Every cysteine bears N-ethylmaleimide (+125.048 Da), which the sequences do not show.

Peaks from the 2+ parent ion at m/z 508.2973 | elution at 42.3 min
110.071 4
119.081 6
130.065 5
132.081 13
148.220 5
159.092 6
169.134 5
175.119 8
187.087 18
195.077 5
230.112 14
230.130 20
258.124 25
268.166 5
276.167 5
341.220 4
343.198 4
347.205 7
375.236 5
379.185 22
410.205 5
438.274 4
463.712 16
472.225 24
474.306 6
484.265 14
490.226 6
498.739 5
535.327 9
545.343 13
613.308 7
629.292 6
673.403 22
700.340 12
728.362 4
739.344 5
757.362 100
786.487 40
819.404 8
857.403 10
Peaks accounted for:
mz,ion
175.119,y1
375.236,y3
474.306,y4
545.343,y5
673.403,y6
786.487,y7
230.112,b2
343.198,b3
Sequence: TQLQAVSLR - 99%
Modifications: none; Elemental formula: C43H78N14O14; Calculated monoisotopic mass: 1014.5822 Da; Precursor mass error: -2.1 ppm; Explained intensity: 22%; Cleavages seen: 6 of 8; Observed mass: 1014.580 Da; Order not shown by the fragments: T1-Q2, S7-L8

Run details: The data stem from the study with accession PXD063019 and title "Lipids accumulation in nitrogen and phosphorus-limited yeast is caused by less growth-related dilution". Species listed for the study: Yarrowia lipolytica and Rhodotorula toruloides. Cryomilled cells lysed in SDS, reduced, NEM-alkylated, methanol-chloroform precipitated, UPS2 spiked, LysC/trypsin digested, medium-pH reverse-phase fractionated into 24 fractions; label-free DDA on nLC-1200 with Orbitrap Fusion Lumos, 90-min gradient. Conditions of this sample: strain: IFO0880; material: cells; method: label-free data-dependent acquisition, Orbitrap Fusion Lumos. Cleavage enzyme: trypsin. The fragments were produced by HCD.